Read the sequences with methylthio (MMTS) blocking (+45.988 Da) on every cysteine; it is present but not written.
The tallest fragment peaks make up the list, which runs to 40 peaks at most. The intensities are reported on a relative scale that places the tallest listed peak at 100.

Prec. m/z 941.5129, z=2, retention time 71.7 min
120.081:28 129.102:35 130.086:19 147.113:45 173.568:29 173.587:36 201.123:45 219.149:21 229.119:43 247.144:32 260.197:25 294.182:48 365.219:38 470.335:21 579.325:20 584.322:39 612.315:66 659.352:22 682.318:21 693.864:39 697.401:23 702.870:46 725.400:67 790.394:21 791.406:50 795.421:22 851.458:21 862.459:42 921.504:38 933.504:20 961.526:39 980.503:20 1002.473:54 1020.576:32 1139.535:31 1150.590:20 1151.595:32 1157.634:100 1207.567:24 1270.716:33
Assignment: VFVEHIHVLENSLAFK - 99%
Formula: C89H136N22O23; Error: -1.9 ppm; Matched intensity: 68%; Bond coverage: 10 of 15; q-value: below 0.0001; Protein match: Major urinary protein 4 (Mup4, P11590); Location: 56-71; Protein's organism: Mus musculus; Precursor neutral mass: 1881.011 Da
Assigned peaks: 147.113 (y1), 294.182 (y2), 365.219 (y3), 921.504 (y8), 1020.576 (y9), 1157.634 (y10), 579.325 (y10^2+), 1270.716 (y11), 247.144 (b2), 612.315 (b5), 725.400 (b6), 862.459 (b7), 961.526 (b8), 659.352 (b11^2+), 702.870 (b12^2+), 129.102 (y1-H2O), 130.086 (y1-NH3), 693.864 (b12-H2O^2+), 219.149 (a2), 584.322 (a5), 697.401 (a6), 201.123 (internal SL), 229.119 (internal VE), 120.081 (Imm-F)

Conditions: Material from Mus musculus was analysed. Recorded for this sample: material: lacrimal gland; strain: NOR/LtJ (NOD-derived); health: Sjögren's disease model (dry eye); time: 38 weeks of age; extract: urea lysate, S-Trap tryptic digest. Digestion enzyme: trypsin. MS2 spectra: HCD, acquired on Orbitrap Fusion ETD.